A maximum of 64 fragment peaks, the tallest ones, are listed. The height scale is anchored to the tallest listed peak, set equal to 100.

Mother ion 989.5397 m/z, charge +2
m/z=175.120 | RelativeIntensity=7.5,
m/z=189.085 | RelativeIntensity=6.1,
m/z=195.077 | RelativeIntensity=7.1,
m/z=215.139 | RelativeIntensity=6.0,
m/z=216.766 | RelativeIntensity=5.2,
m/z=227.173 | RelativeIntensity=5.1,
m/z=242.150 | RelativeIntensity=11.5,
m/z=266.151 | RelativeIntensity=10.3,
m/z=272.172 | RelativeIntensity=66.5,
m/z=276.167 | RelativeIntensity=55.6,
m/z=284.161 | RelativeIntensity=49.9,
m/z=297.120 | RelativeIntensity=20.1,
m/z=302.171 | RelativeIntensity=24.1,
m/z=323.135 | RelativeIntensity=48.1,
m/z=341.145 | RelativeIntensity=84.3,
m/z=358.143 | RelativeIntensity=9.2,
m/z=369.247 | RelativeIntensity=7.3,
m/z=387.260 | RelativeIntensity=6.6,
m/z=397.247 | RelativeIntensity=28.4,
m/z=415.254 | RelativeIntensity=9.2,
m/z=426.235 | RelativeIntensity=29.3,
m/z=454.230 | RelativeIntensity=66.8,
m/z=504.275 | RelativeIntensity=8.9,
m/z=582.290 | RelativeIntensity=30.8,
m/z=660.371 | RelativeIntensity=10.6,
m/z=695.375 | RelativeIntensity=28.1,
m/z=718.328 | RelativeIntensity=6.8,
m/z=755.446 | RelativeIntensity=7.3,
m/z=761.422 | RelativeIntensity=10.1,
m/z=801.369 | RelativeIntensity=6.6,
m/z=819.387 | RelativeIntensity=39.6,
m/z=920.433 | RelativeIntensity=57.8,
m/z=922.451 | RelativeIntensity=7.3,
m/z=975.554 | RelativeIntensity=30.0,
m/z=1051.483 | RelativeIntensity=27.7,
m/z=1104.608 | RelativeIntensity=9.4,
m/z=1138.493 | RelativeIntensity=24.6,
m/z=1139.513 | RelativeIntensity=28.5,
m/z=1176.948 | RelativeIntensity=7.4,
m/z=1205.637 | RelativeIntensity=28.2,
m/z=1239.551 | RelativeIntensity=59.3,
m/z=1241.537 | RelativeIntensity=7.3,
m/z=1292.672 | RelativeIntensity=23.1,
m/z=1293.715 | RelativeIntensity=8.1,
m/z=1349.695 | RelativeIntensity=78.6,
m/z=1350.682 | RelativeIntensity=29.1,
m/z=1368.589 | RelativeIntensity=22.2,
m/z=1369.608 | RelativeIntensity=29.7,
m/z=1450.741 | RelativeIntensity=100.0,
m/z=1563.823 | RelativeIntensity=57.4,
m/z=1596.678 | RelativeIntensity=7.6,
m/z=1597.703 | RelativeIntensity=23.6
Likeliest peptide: LTSIITGSTETITGVIDTR
Chance of being right: 99%
Could also be: none in contention
Molecular formula: C84H148N22O32; Explained intensity: 39%; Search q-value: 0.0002; Residues whose order the peaks leave open: L1-T2, T11-I12, G14-V15, I16-D17
Fragment ions:
m/z=175.120 | RelativeIntensity=7.5 | ion=y1,
m/z=189.085 | RelativeIntensity=6.1 | ion=?,
m/z=195.077 | RelativeIntensity=7.1 | ion=?,
m/z=215.139 | RelativeIntensity=6.0 | ion=b2,
m/z=216.766 | RelativeIntensity=5.2 | ion=?,
m/z=227.173 | RelativeIntensity=5.1 | ion=?,
m/z=242.150 | RelativeIntensity=11.5 | ion=?,
m/z=266.151 | RelativeIntensity=10.3 | ion=?,
m/z=272.172 | RelativeIntensity=66.5 | ion=?,
m/z=276.167 | RelativeIntensity=55.6 | ion=y2,
m/z=284.161 | RelativeIntensity=49.9 | ion=b3-H2O,
m/z=297.120 | RelativeIntensity=20.1 | ion=?,
m/z=302.171 | RelativeIntensity=24.1 | ion=b3,
m/z=323.135 | RelativeIntensity=48.1 | ion=?,
m/z=341.145 | RelativeIntensity=84.3 | ion=?,
m/z=358.143 | RelativeIntensity=9.2 | ion=?,
m/z=369.247 | RelativeIntensity=7.3 | ion=?,
m/z=387.260 | RelativeIntensity=6.6 | ion=a4,
m/z=397.247 | RelativeIntensity=28.4 | ion=b4-H2O,
m/z=415.254 | RelativeIntensity=9.2 | ion=b4,
m/z=426.235 | RelativeIntensity=29.3 | ion=?,
m/z=454.230 | RelativeIntensity=66.8 | ion=?,
m/z=504.275 | RelativeIntensity=8.9 | ion=y4,
m/z=582.290 | RelativeIntensity=30.8 | ion=?,
m/z=660.371 | RelativeIntensity=10.6 | ion=y6,
m/z=695.375 | RelativeIntensity=28.1 | ion=?,
m/z=718.328 | RelativeIntensity=6.8 | ion=?,
m/z=755.446 | RelativeIntensity=7.3 | ion=?,
m/z=761.422 | RelativeIntensity=10.1 | ion=y7,
m/z=801.369 | RelativeIntensity=6.6 | ion=?,
m/z=819.387 | RelativeIntensity=39.6 | ion=?,
m/z=920.433 | RelativeIntensity=57.8 | ion=?,
m/z=922.451 | RelativeIntensity=7.3 | ion=?,
m/z=975.554 | RelativeIntensity=30.0 | ion=y9,
m/z=1051.483 | RelativeIntensity=27.7 | ion=?,
m/z=1104.608 | RelativeIntensity=9.4 | ion=y10,
m/z=1138.493 | RelativeIntensity=24.6 | ion=?,
m/z=1139.513 | RelativeIntensity=28.5 | ion=?,
m/z=1176.948 | RelativeIntensity=7.4 | ion=?,
m/z=1205.637 | RelativeIntensity=28.2 | ion=y11,
m/z=1239.551 | RelativeIntensity=59.3 | ion=?,
m/z=1241.537 | RelativeIntensity=7.3 | ion=?,
m/z=1292.672 | RelativeIntensity=23.1 | ion=y12,
m/z=1293.715 | RelativeIntensity=8.1 | ion=?,
m/z=1349.695 | RelativeIntensity=78.6 | ion=y13,
m/z=1350.682 | RelativeIntensity=29.1 | ion=?,
m/z=1368.589 | RelativeIntensity=22.2 | ion=?,
m/z=1369.608 | RelativeIntensity=29.7 | ion=?,
m/z=1450.741 | RelativeIntensity=100.0 | ion=y14,
m/z=1563.823 | RelativeIntensity=57.4 | ion=y15,
m/z=1596.678 | RelativeIntensity=7.6 | ion=?,
m/z=1597.703 | RelativeIntensity=23.6 | ion=?

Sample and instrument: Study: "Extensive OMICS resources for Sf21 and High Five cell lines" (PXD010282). Organisms in this study: Spodoptera frugiperda and Trichoplusia ni. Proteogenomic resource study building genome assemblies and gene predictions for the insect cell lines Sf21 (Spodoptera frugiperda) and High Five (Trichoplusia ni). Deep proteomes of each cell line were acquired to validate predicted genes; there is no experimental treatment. Sample conditions: strain: High Five; material: cells; extract: tryptic peptides, high pH reversed-phase prefractionated; method: MaxQuant Andromeda peak list, HCD FTMS. Peptides were generated by digestion with trypsin. Fragment m/z values are singly charged equivalents where a charge could be assigned, and as recorded otherwise.